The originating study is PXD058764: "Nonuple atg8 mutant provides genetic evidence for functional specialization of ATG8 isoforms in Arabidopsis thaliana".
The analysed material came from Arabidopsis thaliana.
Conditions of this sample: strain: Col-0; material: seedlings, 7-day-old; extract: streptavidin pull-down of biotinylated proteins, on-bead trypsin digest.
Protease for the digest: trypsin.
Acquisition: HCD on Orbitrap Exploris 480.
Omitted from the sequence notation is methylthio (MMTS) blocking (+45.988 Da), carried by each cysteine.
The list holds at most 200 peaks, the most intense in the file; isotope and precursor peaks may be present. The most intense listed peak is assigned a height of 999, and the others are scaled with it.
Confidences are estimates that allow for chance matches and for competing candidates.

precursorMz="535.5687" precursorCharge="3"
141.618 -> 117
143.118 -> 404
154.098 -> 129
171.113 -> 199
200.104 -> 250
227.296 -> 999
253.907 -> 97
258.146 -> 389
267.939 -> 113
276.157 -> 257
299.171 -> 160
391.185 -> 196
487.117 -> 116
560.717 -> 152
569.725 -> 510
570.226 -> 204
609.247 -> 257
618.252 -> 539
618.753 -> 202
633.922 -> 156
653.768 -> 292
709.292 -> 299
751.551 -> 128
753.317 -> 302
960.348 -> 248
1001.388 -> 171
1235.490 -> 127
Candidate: VAQAPHDDHQDDEK (confidence 0.99)
PTMs: none; Monoisotopic mass: 1603.6863 Da; Backbone bonds with an ion: 8 of 13; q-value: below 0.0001; Species: Arabidopsis thaliana; Order not fixed by the main ion series: D7-D11, E13-K14
Fragment ions:
618.25 y10 2+
569.73 y9 2+
143.12 a2
258.15 y2-H2O
753.32 y13 2+
709.29 y12-NH3 2+
653.77 y11 2+
276.16 y2
609.25 y10-H2O 2+
200.10 internal AQ
570.23 y9 2+ isotope
618.75 y10 2+ isotope
171.11 b2
391.19 y3
1001.39 y8
299.17 b3
560.72 y9-H2O 2+
1235.49 y10